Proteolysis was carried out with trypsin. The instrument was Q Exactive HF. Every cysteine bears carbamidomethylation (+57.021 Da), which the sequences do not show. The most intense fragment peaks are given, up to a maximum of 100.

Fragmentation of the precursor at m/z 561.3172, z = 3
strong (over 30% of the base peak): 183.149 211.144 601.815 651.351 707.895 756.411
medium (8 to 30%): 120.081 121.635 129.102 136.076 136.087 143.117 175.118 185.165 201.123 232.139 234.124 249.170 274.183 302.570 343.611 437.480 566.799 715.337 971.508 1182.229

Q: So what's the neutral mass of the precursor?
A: 1680.930 Da, calculated as (m/z − 1.00728) × 3.

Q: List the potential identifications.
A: GLPLVAFRLPEQEGR, probability 99%

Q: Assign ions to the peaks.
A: 120.081 (imm F), 143.117 (a2+), 175.118 (y1+), 183.149 (int(LP-CO)), 211.144 (int(LP)), 232.139 (y2+), 601.815 (y10++), 651.351 (y11++), 707.895 (y12++), 715.337 (y6+), 756.411 (y13++)